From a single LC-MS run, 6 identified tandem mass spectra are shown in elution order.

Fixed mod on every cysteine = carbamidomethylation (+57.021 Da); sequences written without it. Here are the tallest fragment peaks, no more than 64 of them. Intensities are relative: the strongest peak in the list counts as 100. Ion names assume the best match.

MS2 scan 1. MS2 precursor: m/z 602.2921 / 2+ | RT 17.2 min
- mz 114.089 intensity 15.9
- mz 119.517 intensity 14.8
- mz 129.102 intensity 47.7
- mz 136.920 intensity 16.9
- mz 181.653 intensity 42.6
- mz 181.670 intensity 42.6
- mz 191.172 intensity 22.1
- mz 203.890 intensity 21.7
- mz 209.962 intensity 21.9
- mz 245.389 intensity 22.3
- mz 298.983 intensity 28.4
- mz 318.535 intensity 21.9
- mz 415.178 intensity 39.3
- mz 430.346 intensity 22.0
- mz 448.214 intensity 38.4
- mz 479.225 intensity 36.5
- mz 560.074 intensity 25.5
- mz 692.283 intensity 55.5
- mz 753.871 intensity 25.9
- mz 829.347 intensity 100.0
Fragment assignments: y4 448.214, y6 +ED 692.283, y7 +H 829.347, y7 2+ 415.178, y8 2+ +K 479.225
Suggested sequence: VFKHEDGSER, very likely
PTMs: none | Chemical formula: C51H78N16O18 | Intensity explained: 41% | Organism: Mycobacterium tuberculosis | Precursor neutral mass: 1202.570 Da

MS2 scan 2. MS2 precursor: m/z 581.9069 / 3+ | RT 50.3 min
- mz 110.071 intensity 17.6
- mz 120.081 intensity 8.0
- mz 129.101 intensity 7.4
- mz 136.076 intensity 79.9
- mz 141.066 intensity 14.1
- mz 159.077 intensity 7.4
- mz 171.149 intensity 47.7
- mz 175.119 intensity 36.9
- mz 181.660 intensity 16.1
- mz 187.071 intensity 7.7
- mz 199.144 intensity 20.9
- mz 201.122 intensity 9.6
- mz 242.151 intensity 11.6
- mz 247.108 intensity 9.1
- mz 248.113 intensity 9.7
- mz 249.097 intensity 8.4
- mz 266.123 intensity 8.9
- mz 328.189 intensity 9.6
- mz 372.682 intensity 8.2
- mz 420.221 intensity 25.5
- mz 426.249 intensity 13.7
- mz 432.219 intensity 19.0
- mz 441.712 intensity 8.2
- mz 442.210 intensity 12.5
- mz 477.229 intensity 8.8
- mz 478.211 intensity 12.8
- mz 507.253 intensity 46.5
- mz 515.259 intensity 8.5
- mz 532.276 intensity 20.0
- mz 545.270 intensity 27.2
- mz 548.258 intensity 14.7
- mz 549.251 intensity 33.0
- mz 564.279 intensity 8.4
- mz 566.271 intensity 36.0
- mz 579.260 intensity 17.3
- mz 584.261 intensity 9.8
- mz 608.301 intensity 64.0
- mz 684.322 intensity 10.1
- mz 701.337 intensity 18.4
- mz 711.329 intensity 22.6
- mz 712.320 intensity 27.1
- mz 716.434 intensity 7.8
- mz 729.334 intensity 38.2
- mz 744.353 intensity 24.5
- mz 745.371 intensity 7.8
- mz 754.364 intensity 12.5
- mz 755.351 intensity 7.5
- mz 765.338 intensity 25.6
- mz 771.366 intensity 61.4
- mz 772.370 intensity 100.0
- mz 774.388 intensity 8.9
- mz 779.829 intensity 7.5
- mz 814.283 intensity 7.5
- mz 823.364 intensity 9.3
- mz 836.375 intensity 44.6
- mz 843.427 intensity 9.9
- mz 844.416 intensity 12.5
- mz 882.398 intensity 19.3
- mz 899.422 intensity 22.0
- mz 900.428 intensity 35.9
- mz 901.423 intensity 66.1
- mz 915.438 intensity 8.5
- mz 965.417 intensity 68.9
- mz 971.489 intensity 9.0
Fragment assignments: y1 +R 175.119, y4 +ELD 532.276, y6 +PD 744.353, y6 2+ 372.682, y11 2+ 584.261, b2 +AD 187.071, y9-H2O 2+ 478.211, a2 159.077, H immonium 110.071
Suggested sequence: ADGWM[Oxidation]HGGGDPDELDR, very likely
PTMs: oxidation on M5 | Chemical formula: C71H102N22O28S | Intensity explained: 10% | Organism: Mycobacterium tuberculosis | Precursor neutral mass: 1742.699 Da
Probable second peptide in the scan: QHTGAAYLQYTSGSTR, charge 3, m/z 580.95; its peaks: b2 266.123, y4 420.221, y5 507.253, b6 566.271, y6 608.301, b7 729.334, y7 771.366, y8 899.422

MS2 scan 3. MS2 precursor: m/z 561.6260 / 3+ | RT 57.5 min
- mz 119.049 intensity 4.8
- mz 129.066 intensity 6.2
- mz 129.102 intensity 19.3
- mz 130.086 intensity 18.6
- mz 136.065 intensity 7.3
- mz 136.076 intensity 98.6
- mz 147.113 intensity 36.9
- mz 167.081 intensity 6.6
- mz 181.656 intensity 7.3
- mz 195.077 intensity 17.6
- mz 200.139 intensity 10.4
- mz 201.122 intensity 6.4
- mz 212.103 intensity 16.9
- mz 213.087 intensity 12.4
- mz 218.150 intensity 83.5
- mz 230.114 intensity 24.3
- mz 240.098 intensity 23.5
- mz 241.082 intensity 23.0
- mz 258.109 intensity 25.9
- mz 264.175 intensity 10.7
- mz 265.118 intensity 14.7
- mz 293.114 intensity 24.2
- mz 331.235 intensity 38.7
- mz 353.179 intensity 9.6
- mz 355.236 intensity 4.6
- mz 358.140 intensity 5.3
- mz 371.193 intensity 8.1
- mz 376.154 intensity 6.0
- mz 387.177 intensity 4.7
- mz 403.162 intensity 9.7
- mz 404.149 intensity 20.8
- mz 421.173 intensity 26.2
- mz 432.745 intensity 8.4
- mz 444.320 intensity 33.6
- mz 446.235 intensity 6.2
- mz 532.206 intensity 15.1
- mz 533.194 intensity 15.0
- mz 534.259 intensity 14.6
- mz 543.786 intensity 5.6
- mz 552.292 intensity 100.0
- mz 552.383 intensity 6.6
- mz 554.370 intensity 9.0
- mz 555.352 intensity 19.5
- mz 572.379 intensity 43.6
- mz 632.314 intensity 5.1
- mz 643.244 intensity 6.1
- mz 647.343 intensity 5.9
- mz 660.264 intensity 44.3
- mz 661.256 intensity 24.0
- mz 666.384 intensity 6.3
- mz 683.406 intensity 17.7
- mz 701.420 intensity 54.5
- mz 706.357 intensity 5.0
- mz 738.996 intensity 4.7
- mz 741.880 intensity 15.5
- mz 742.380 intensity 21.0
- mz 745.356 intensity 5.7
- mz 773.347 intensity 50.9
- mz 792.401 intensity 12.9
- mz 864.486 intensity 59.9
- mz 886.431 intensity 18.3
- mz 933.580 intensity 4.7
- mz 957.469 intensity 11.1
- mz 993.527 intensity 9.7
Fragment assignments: y4 446.235, y5 +W 632.314, y13 2+ 706.357, y14 2+ +A 741.880, y15 2+ +T 792.401, b2 +VT 201.122, y14 2+ isotope 742.380
Suggested sequence: VTAARPEPSAAWAEAR, very likely
PTMs: none | Chemical formula: C73H115N23O23 | Intensity explained: 6% | Organism: Mycobacterium tuberculosis | Precursor neutral mass: 1681.856 Da
Probable second peptide in the scan: QEYEQLIAK, charge 2, m/z 561.30; its peaks: y1 147.113, y2 218.150, b2 258.109, y3 331.235, b3 421.173, y4 444.320, y5 572.379, y6 701.420, y7 864.486, y8 993.527

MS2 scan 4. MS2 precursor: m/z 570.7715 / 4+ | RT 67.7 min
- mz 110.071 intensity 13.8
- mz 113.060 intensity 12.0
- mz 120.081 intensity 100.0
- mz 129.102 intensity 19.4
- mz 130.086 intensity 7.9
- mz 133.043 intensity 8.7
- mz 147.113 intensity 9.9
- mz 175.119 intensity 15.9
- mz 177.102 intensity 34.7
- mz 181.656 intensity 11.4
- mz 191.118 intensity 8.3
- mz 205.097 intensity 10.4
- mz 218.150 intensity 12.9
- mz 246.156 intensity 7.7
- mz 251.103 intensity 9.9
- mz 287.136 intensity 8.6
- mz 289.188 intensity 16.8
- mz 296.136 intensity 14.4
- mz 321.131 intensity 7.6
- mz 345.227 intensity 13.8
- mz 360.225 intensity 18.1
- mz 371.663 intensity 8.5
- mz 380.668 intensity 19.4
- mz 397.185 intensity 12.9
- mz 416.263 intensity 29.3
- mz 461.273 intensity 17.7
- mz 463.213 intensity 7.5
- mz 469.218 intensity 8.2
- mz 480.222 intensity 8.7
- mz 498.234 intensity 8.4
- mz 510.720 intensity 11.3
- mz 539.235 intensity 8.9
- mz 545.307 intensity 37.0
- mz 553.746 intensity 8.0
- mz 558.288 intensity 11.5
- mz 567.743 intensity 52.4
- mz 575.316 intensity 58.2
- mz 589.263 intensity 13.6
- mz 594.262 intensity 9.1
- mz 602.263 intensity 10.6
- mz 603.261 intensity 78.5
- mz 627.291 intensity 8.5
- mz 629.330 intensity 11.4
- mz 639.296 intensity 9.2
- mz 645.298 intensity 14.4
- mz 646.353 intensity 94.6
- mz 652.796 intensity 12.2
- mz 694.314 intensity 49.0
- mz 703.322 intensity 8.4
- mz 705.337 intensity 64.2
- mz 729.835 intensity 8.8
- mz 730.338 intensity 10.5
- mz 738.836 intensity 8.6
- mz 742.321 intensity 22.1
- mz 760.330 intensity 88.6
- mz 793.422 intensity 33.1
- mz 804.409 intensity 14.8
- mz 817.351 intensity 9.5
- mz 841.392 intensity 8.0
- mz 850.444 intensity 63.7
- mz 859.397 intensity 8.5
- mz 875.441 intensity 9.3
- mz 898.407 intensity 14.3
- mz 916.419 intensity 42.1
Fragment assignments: y1 +R 175.119, y2 +A 246.156, y3 +V 345.227, y4 +A 416.263, y5 +E 545.307, y6 +C 705.337, y7 +V 804.409, y8 +A 875.441, b10 2+ 510.720, b11 2+ +N 567.743, b12 2+ +A 603.261, b13 2+ +V 652.796, b14 2+ +T 703.322, b14 3+ 469.218, b15 2+ +A 738.836, b12-H2O 2+ 594.262, b14-H2O 2+ 694.314, b15-H2O 2+ 729.835, int VHDQ 480.222, H immonium 110.071, C(cam) immonium 133.043, b15-H2O 2+ isotope 730.338
Suggested sequence: AGHGSMVHDQNAVTAVCEAVAR, near certain
PTMs: only the fixed ones | Chemical formula: C92H150N32O32S2 | Intensity explained: 34% | Organism: Mycobacterium tuberculosis | Precursor neutral mass: 2279.057 Da
Probable second peptide in the scan: TGHTTFDVGFANTAAAK, charge 3, m/z 570.28; its peaks: y1 147.113, y2 218.150, y3 289.188, b3 296.136, y4 360.225, b4 397.185, y5 461.273, b5 498.234, y6 575.316, b6 645.298, y7 646.353, b7 760.330, y8 793.422, y9 850.444, b8 859.397, b9 916.419

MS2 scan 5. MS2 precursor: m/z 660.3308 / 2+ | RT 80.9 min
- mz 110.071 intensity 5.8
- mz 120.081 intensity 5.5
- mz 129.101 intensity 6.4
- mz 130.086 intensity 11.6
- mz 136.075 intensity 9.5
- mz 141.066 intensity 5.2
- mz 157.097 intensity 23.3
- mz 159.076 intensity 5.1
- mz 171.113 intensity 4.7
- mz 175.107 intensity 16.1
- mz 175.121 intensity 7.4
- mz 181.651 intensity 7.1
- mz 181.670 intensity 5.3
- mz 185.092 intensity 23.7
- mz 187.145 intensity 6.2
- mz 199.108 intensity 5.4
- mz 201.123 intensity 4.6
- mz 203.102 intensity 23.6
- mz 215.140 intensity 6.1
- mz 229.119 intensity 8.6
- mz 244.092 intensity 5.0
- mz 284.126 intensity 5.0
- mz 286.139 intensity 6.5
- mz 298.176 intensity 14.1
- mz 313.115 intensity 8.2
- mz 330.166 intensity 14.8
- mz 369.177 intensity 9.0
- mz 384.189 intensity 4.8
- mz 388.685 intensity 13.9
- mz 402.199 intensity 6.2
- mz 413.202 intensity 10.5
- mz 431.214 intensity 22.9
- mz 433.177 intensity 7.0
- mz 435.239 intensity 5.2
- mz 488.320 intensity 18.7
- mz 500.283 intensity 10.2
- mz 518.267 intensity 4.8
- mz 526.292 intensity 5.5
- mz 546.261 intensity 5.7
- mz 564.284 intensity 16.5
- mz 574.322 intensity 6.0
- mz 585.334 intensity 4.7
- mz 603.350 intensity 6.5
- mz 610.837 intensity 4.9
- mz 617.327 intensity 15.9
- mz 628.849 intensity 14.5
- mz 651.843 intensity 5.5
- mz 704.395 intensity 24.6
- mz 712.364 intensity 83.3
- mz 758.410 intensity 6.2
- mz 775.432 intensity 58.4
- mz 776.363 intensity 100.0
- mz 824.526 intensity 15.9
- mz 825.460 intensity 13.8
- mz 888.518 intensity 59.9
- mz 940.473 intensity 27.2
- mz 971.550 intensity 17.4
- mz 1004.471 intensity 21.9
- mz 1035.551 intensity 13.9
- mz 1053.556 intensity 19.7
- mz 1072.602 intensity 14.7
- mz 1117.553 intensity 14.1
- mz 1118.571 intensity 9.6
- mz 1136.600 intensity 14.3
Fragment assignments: y1 +R 175.121, y3 +LM[Oxidation] 435.239, y4 +E 564.284, y6 +PD 776.363, y6 2+ 388.685, y8 +DL 1004.471, y9 +L 1117.553, b2 +TT 203.102, b4 +LD 431.214, y4-CH4SO 500.283, y6-CH4SO 712.364, y8-CH4SO 940.473, y9-CH4SO 1053.556, b2-H2O 185.092, b3-H2O 298.176, b4-H2O 413.202, b5-H2O 526.292, a2 175.107, int TLD 330.166
Suggested sequence: TTLDLPDELM[Oxidation]R, near certain
PTMs: oxidation on M10 | Chemical formula: C55H94N14O21S | Intensity explained: 47% | Organism: Mycobacterium tuberculosis | Precursor neutral mass: 1318.647 Da
Probable second peptide in the scan: SPTM[Oxidation]LATDLSLR, charge 2, m/z 660.85; its peaks: b3 286.139, b4 433.177, y4 488.320, b5 546.261, y5 603.350, y6 704.395, y7 775.432, y8 888.518, y9 1035.551, y10 1136.600

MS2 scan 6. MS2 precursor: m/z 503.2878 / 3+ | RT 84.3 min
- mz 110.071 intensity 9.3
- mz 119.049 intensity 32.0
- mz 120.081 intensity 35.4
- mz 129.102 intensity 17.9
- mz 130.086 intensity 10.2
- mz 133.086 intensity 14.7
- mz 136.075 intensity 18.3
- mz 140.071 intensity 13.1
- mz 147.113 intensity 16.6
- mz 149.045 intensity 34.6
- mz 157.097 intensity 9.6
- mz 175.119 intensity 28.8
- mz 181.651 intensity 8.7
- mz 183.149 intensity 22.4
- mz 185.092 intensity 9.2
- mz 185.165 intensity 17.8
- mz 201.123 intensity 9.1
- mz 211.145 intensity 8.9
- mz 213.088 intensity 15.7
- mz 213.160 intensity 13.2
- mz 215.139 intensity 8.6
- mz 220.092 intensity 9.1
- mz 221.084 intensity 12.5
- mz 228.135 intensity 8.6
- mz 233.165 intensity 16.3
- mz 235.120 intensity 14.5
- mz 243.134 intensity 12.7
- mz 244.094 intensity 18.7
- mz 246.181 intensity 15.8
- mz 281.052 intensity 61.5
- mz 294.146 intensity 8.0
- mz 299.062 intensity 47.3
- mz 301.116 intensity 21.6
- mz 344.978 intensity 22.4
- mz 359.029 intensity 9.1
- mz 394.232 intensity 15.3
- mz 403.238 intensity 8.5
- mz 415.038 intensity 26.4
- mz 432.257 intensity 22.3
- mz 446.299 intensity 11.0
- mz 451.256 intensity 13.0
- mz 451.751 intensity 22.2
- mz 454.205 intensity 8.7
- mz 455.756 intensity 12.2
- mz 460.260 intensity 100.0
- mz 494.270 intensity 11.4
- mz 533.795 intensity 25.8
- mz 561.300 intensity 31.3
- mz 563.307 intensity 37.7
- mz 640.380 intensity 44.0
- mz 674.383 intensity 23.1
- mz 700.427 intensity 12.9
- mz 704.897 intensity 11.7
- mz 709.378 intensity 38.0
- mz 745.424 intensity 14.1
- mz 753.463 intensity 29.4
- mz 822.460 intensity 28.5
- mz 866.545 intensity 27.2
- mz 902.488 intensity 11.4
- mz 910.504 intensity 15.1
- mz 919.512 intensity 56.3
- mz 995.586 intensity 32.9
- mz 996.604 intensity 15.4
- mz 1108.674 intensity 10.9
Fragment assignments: y1 +K 147.113, y2 +V 246.181, y4 +TV 446.299, y6 +GH 640.380, y7 +L 753.463, y8 +L 866.545, y9 +E 995.586, y10 +L 1108.674, y12 3+ +DQ 451.256, y13 2+ +G 704.897, b2 +VG 157.097, y1-NH3 130.086, y4-NH3 2+ 215.139, a2 129.102, H immonium 110.071
Suggested sequence: VGDQLELLGHTVVK, near certain
PTMs: none | Chemical formula: C67H114N18O21 | Intensity explained: 20% | Organism: Mycobacterium tuberculosis | Precursor neutral mass: 1506.842 Da
Probable second peptide in the scan: ETVLFPIVRPHSN, charge 3, m/z 503.61; its peaks: y2 220.092, y4 454.205, y6 709.378, y7 822.460, y8 919.512

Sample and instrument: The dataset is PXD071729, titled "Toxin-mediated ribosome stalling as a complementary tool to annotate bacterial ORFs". Species sampled: Mycobacterium tuberculosis H37Rv. The digestion used trypsin. Acquisition was done on Orbitrap Eclipse.